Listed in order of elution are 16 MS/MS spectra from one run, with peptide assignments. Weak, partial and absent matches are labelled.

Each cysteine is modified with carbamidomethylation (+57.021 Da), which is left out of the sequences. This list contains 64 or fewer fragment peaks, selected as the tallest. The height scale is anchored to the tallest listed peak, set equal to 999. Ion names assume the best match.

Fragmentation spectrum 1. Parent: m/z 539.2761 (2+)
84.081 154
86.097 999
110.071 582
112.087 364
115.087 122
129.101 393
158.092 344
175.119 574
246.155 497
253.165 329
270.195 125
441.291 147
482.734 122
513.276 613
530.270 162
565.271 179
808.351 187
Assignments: 86.097 Imm-L/I; 513.276 b4+; 175.119 y1+; 246.155 y2+; 112.087 Imm-R-NH3; 158.092 y1-NH3+; 253.165 b2-NH3+; 808.351 y6+; 565.271 y4+; 530.270 precursor-H2O++; 270.195 b2+; 482.734 y7++
Peptide call: LRQDTW[+31.9898]AR [85%]
Modified residues: dioxidation on W6
Formula: C45H72N16O15
Species: Dreissena polymorpha
Measured neutral mass: 1076.538 Da

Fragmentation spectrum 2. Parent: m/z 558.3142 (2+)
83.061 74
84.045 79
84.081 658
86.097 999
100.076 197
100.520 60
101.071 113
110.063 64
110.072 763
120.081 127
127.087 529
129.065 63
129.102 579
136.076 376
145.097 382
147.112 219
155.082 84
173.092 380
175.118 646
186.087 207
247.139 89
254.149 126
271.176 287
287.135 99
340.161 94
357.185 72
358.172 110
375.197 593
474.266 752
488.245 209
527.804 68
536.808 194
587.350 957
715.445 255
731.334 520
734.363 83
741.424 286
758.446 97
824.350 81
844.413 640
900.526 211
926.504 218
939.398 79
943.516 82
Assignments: 86.097 Imm-L/I; 587.350 y5+; 474.266 y4+; 175.118 y1+; 375.197 y3+; 145.097 a2+; 173.092 b2+; 741.424 b7+; 926.504 y8-NH3+; 186.087 internal GQ; 101.071 Imm-Q; 358.172 b4+; 287.135 y2-NH3+; 758.446 y6+; 340.161 b4-H2O+; 155.082 b2-H2O+; 84.045 Imm-E-H2O; 357.185 y3-H2O+
Peptide call: ATGQK[+43.0058]LVAER [80%]
Measured neutral mass: 1114.614 Da

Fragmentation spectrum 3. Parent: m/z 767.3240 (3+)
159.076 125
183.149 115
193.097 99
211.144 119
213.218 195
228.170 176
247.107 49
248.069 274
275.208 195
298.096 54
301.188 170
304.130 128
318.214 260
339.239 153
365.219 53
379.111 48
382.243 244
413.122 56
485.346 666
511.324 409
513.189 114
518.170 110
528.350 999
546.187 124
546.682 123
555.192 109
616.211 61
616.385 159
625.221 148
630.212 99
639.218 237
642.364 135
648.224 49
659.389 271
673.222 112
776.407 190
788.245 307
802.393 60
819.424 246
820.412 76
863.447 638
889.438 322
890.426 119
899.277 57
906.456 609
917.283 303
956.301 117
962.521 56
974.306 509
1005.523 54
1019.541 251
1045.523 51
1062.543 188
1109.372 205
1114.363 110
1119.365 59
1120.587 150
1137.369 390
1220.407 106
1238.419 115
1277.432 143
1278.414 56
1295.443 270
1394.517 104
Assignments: 528.350 y4+; 906.456 y7+; 974.306 b9+; 511.324 y4-NH3+; 1137.369 b10+; 889.438 y7-NH3+; 788.245 b7+; 917.283 b8+; 248.069 internal SC; 659.389 y5+; 1295.443 b12+; 318.214 y2+; 819.424 y6+; 382.243 internal PLK[+43.0058]; 639.218 b12-H2O++; 1109.372 a10+; 1062.543 y9+; 301.188 y2-NH3+; 1277.432 b12-H2O+; 642.364 y5-NH3+; 159.076 internal GT; 211.144 internal PL; 956.301 b9-H2O+; 1238.419 b11+; 183.149 internal PL-CO; 513.189 b5+; 673.222 b6+; 1220.407 b11-H2O+; 1394.517 b13+; 802.393 y6-NH3+; 1119.365 b10-H2O+; 899.277 b8-H2O+; 413.122 internal HCD; 1005.523 y8+; 298.096 internal CH; 1045.523 y9-NH3+; 648.224 b12++; 379.111 internal SCM
Peptide call: GGTCHCDEGYTGVSCMPLK[+43.0058]K [90%]
Modified residues: carbamylation on K19
Formula: C92H146N28O33S4
Measured neutral mass: 2298.950 Da

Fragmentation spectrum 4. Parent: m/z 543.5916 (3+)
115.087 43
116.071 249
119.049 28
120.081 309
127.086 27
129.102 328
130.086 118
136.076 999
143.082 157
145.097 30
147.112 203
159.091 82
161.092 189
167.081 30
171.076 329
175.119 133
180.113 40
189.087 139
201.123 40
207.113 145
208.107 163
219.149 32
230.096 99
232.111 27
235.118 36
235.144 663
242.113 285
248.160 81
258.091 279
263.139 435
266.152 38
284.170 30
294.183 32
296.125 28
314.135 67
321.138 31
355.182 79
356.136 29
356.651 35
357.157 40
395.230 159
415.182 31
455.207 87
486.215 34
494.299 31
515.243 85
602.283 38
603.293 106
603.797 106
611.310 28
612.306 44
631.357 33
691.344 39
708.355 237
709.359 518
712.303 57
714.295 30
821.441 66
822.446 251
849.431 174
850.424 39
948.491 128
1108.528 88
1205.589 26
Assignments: 136.076 Imm-Y; 171.076 b2-H2O+; 129.102 y1-H2O+; 120.081 Imm-F; 242.113 b3-H2O+; 258.091 internal PC; 116.071 y2-NH3++; 147.112 y1+; 161.092 a2+; 849.431 y7+; 395.230 y3+; 189.087 b2+; 948.491 y8+; 130.086 y1-NH3+; 603.293 y10++; 603.797 y10++ M+1; 230.096 internal PC-CO; 1108.528 y9+; 455.207 internal VSMH; 515.243 internal MHVF; 248.160 y2+; 357.157 internal PCV; 631.357 y5+; 494.299 y4+; 356.136 internal SMH; 1205.589 y10+
Peptide call: STAYPCVSMHVFTK at M+1 [99%]
Modified residues: only the fixed ones
Formula: C72H110N18O21S2
Species: Dreissena polymorpha
Measured neutral mass: 1627.753 Da (M+1 peak)

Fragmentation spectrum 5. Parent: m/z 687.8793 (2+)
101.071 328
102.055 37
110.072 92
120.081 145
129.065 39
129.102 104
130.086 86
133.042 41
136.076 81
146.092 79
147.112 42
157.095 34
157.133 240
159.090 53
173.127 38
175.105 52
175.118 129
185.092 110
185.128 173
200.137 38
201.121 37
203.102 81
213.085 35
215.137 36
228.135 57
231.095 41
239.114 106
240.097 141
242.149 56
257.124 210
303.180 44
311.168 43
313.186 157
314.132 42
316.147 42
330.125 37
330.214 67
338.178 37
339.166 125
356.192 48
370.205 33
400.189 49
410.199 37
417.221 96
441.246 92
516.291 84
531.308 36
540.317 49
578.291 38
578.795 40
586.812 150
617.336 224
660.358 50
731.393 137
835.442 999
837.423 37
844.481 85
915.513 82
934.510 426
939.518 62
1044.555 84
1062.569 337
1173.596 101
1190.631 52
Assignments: 835.442 y8+; 934.510 y9+; 1062.569 y10+; 101.071 Imm-Q; 157.133 a2+; 617.336 y6+; 257.124 internal QQ; 185.128 b2+; 313.186 b3+; 586.812 y11-H2O++; 120.081 Imm-F; 175.118 y1+; 1173.596 y11-NH3+; 417.221 y4+; 441.246 b4+; 1044.555 y10-H2O+; 516.291 y5+; 228.135 internal QV; 242.149 internal LQ; 1190.631 y11+; 540.317 b5+; 400.189 y4-NH3+; 356.192 internal QQV; 303.180 y3+; 129.065 internal GA; 173.127 internal TV-CO; 201.121 internal TV
Peptide call: ALQQVFATVNGAR [99%]
Modified residues: none
Formula: C60H99N19O18
Species: Dreissena polymorpha
Measured neutral mass: 1373.744 Da

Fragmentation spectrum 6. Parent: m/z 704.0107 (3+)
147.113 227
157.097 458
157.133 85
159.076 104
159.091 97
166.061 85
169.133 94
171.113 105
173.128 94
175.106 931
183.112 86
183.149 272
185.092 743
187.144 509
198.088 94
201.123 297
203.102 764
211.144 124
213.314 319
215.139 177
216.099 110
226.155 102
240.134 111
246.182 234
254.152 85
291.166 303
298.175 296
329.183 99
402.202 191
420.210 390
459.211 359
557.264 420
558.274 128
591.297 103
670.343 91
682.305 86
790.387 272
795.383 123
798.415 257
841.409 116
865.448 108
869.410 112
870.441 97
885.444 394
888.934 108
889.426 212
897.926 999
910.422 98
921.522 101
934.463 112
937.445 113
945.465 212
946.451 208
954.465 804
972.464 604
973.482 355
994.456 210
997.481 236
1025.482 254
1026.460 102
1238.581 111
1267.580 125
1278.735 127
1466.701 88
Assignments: -
Peptide call: none found
Measured neutral mass: 2109.010 Da

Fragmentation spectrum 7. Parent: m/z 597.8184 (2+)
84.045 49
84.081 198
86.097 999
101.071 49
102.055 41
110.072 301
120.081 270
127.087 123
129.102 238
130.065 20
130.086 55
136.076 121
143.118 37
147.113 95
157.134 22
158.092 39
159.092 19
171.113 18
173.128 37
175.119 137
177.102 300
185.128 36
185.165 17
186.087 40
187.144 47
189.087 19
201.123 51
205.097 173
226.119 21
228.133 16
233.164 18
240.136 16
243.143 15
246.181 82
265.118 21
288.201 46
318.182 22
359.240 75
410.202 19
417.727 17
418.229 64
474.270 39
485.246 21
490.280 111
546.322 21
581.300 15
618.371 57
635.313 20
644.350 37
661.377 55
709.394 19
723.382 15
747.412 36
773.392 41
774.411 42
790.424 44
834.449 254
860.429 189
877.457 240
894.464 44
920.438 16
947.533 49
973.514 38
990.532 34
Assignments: 86.097 Imm-L/I; 177.102 a2+; 120.081 Imm-F; 877.457 y7+; 860.429 y7-NH3+; 205.097 b2+; 175.119 y1+; 490.280 y4+; 359.240 y3+; 661.377 y5+; 201.123 internal IS; 84.045 Imm-E-H2O; 288.201 y2+; 790.424 y6+; 102.055 Imm-E; 773.392 y6-NH3+; 158.092 y1-NH3+; 973.514 y8-NH3+; 644.350 y5-NH3+; 173.128 internal IS-CO; 185.128 internal AL; 990.532 y8+; 318.182 b3+; 157.134 internal AL-CO
Peptide call: GFISEK[+43.0058]MALR [90%]
Modified residues: carbamylation on K6
Formula: C52H87N15O15S
Species: Dreissena polymorpha
Measured neutral mass: 1193.622 Da

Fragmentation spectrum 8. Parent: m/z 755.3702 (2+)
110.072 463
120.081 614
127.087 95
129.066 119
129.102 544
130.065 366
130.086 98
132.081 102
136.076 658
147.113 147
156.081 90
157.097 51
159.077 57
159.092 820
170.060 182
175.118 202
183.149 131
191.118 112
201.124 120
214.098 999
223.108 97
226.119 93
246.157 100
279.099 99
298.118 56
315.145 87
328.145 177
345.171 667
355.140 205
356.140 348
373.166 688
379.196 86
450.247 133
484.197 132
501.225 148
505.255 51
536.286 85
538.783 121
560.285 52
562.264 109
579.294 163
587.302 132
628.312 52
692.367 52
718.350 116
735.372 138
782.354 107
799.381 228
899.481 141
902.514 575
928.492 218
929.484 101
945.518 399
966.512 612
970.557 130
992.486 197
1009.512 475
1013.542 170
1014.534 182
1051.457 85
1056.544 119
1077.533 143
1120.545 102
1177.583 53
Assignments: 159.092 Imm-W; 373.166 b2+; 345.171 a2+; 136.076 Imm-Y; 129.102 y1-H2O+; 1009.512 y9+; 945.518 y9-CH4SO+; 799.381 y7+; 992.486 y9-NH3+; 579.294 y5+; 501.225 b3+; 147.113 y1+; 484.197 b3-NH3+; 562.264 y5-NH3+; 782.354 y7-NH3+; 1120.545 y10-NH3+; 130.086 y1-NH3+; 505.255 y9++
Peptide call: WWQPLGYGGM[+15.9949]K[+43.0058]K [35%]
Measured neutral mass: 1508.726 Da

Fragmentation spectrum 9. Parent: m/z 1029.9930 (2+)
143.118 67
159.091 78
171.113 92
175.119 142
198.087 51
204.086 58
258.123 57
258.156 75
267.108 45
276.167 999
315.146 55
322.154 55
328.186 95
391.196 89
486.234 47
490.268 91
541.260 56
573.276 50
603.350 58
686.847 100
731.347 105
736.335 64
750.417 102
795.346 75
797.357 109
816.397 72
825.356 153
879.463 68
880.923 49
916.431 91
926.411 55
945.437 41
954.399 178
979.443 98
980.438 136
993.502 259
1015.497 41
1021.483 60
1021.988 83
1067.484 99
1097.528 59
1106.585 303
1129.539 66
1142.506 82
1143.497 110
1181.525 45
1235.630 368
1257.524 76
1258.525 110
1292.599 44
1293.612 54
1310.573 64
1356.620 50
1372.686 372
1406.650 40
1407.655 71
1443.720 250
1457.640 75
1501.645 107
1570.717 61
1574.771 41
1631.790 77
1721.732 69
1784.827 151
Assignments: 175.119 y1+; 980.438 y8+; 731.347 y6-CH4SO+; 328.186 b3+; 916.431 y8-CH4SO+; 258.156 y2-CH4SO+; 795.346 y6+; 1407.655 y12-CH4SO+ M+1; 1129.539 y10-CH4SO+; 322.154 y2+; 1293.612 y11-CH4SO+ M+1; 1292.599 y11-CH4SO+; 1015.497 y9-CH4SO+; 1406.650 y12-CH4SO+
Peptide call: LVDFLNYNVGQPNFDM[+15.9949]R at M+1 [80%]
Measured neutral mass: 2057.971 Da (M+1 peak)

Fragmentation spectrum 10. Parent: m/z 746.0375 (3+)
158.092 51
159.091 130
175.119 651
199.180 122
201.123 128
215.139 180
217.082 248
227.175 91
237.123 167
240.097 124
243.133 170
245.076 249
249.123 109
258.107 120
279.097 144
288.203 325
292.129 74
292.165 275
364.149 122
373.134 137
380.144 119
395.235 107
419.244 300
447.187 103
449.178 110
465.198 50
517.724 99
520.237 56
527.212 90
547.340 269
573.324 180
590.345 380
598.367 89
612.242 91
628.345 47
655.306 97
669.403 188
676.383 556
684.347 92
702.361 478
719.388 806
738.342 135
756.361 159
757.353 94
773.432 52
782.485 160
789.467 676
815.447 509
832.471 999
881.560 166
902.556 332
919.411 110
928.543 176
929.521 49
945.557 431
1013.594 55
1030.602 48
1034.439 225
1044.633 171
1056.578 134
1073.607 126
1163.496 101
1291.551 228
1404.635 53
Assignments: 832.471 y6+; 719.388 y5+; 175.119 y1+; 815.447 y6-NH3+; 702.361 y5-NH3+; 945.557 y7+; 590.345 y4+; 288.203 y2+; 419.244 y3+; 292.165 b2+; 245.076 internal DE; 217.082 internal SE; 1291.551 b10+; 1034.439 b8+; 573.324 y4-NH3+; 215.139 internal LE-CO; 243.133 internal LE; 756.361 b6+; 279.097 internal YD; 373.134 internal DEQ; 738.342 b6-H2O+; 1056.578 y8-NH3+; 1073.607 y8+; 240.097 internal EQ-H2O; 199.180 internal LL-CO; 364.149 internal SEF; 258.107 internal EQ; 380.144 internal TYD; 919.411 b7+; 249.123 internal FT; 1163.496 b9+; 517.724 b8++; 655.306 b5+; 227.175 internal LL; 527.212 internal FTYD; 1404.635 b11+; 158.092 y1-NH3+; 465.198 internal SEFT
Peptide call: YKSEFTYDEQLLEK[+43.0058]MIR [90%]
Modified residues: carbamylation on K14
Formula: C100H154N24O32S
Measured neutral mass: 2235.091 Da

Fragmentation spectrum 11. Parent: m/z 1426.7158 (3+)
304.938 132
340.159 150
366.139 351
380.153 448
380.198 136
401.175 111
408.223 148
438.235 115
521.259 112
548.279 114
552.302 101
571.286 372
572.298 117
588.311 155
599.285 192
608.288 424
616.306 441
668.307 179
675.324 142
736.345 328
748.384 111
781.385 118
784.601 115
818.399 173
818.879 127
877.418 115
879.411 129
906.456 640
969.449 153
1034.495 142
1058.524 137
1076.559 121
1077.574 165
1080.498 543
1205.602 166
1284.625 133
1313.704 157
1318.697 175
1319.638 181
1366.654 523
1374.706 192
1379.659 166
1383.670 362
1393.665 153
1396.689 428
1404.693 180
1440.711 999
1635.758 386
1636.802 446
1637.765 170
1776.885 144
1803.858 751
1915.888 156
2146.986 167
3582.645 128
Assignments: 1440.711 y28++; 1803.858 y17+; 1080.498 y9+; 1366.654 y12+; 616.306 b6+; 1396.689 b12+; 1635.758 y15+; 1383.670 y27-NH3++; 599.285 b6-NH3+; 668.307 internal PFFFE; 818.399 y15++; 1379.659 b12-NH3+; 588.311 a6+; 340.159 internal GPNA; 1776.885 b16+; 675.324 y12-NH3++; 781.385 internal PFFFEL; 748.384 y6-H2O+; 552.302 y4+
Peptide call: LGPNAYPFFFELPPN[+0.9840]APASVTLQPAPGDTGKPCGVDYELK at M+2 [45%]; else LGPNAYPFFFELPPNAPASVTLQPAPGDTGKPCGVDYELK at M+3 [10%]
Deamidation and a 13C precursor both add about 1 Da.
Measured neutral mass: 4277.126 Da (M+2 peak)

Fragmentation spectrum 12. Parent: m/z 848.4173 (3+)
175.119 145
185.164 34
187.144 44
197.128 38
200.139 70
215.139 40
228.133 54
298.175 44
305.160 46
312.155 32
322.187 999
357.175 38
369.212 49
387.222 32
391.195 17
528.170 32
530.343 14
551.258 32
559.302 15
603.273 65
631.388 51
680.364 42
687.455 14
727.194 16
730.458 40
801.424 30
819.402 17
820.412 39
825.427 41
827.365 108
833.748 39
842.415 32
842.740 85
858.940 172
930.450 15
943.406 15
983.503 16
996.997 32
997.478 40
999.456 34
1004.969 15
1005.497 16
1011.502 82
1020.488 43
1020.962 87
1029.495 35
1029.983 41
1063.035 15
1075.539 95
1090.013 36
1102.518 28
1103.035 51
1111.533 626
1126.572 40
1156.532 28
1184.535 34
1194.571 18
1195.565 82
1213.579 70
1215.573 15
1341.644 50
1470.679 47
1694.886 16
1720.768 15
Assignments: 322.187 y2+; 1111.533 b19++; 858.940 b15++; 175.119 y1+; 827.365 y6+; 1020.962 y16-NH3++; 842.740 precursor-NH3+++; 369.212 b4-H2O+; 305.160 y2-NH3+; 298.175 b3-H2O+; 187.144 a2+; 680.364 b12++; 215.139 b2+; 197.128 b2-H2O+; 551.258 y4+; 387.222 b4+; 996.997 b17++; 842.415 precursor-H2O+++; 801.424 b14++; 1156.532 y19-NH3++; 1102.518 b19-H2O++; 559.302 b10++; 1215.573 y20++
Peptide call: LTTAVPNELRIELEDFENDFR plus a sodium ion in place of a proton (+21.982 Da), site not determined [90%]
Species: Dreissena polymorpha
Measured neutral mass: 2542.230 Da

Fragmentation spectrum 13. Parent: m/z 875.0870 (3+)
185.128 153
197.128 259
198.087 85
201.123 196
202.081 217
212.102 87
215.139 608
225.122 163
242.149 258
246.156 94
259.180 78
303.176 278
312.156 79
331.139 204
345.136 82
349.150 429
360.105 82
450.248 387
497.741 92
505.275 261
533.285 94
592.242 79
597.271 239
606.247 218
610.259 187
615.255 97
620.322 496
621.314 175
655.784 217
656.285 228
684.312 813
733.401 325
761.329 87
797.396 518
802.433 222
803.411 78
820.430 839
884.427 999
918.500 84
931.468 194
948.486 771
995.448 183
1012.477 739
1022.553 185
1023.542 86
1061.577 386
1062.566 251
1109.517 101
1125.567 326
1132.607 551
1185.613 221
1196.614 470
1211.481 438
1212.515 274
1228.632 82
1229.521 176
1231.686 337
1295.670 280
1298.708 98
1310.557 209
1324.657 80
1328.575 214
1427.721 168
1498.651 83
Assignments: 884.427 y8+; 1012.477 y9+; 797.396 y15-NH3++; 1196.614 y11+; 1211.481 b12-H2O+; 349.150 b3+; 450.248 y4+; 1125.567 y10+; 1295.670 y12+; 303.176 y3+; 202.081 b2+; 1328.575 b13+; 1310.557 b13-H2O+; 331.139 b3-H2O+; 610.259 b6+; 995.448 y9-NH3+; 1229.521 b12+; 246.156 y2+; 497.741 y9-H2O++; 345.136 internal TQD; 592.242 b6-H2O+
Peptide call: NSFGGFSSTQDTVVALQALSM[+31.9898]FGAR [85%]
Modified residues: dioxidation on M21
Formula: C113H175N31O39S
Species: Dreissena polymorpha
Measured neutral mass: 2622.239 Da

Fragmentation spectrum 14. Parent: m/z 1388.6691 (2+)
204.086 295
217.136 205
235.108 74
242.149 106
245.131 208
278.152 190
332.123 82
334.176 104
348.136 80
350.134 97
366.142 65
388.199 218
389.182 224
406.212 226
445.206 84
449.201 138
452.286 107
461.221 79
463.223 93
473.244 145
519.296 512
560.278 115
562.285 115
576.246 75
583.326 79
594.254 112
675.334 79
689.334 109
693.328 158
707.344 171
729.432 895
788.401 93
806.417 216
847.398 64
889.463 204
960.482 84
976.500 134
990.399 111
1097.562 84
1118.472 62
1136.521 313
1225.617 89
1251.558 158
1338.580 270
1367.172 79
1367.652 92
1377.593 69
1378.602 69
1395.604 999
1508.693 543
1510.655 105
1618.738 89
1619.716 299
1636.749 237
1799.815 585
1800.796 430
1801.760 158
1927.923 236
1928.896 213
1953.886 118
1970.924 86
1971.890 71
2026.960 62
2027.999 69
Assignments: -
Peptide call: no peptide assigned
Measured neutral mass: 2775.324 Da

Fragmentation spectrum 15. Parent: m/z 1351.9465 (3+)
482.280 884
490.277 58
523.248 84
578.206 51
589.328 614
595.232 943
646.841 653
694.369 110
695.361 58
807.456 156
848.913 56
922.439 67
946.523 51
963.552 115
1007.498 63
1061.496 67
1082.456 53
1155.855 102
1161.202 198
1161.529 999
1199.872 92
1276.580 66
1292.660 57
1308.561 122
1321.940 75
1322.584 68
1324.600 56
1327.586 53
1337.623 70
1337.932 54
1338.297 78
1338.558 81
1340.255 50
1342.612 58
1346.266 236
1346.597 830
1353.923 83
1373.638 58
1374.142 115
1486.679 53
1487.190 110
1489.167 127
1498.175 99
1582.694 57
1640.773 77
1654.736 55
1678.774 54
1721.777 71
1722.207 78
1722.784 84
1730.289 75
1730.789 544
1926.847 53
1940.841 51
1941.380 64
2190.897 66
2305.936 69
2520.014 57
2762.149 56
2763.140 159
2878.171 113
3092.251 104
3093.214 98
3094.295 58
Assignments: 595.232 b5+; 482.280 y8++; 1346.597 precursor-NH3+++ M+1; 646.841 y11++; 589.328 y10++; 1346.266 precursor-NH3+++; 2763.140 b26+ M+1; 807.456 y7+; 1308.561 b11+; 963.552 y8+; 1374.142 y26++ M+1; 694.369 y6+; 1487.190 y28++ M+1; 1722.784 b16+ M+1; 1730.289 y32++; 1721.777 b16+; 490.277 y4+; 1373.638 y26++; 1292.660 y11+; 2762.149 b26+; 1678.774 y16-NH3+; 1486.679 y28++; 1082.456 b9+; 578.206 b5-NH3+; 946.523 y8-NH3+
Peptide call: NLTEDGPFWPEVGSGICCGIFGSSGDDVDRLGFAMLR + a sodium ion in place of a proton (+21.982 Da) (site open) [40%]
Measured neutral mass: 4052.818 Da

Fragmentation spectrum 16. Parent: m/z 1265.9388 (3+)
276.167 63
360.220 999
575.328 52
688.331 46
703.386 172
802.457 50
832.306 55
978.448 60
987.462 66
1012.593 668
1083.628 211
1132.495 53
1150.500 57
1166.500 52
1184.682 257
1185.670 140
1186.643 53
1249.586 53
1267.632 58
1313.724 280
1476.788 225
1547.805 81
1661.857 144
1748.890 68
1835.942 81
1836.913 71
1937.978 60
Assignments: 1012.593 y8+; 1313.724 y11+; 1184.682 y10+; 1476.788 y12+; 1083.628 y9+; 703.386 y5+; 1661.857 y15+; 1547.805 y13+; 1835.942 y17+; 1748.890 y16+; 987.462 b10+; 276.167 y2+; 1150.500 b11+; 1132.495 b11-H2O+; 1249.586 b12+; 575.328 y4+; 802.457 y6+
Peptide call: APSAEVEMTAYVM[+15.9949]MSMLTSSGGAYETAPIVQWLTR at M+1 [75%]; else APSAEIEMTAYVMMSMLTSSGGAYETAPIVQWLTR at M+3 [10%]
More than one peptide fits the precursor and some of the fragments.
Measured neutral mass: 3794.795 Da (M+1 peak)

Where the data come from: The sample was obtained from Dreissena polymorpha. Proteolysis was carried out with trypsin. Data acquired on Q Exactive HF.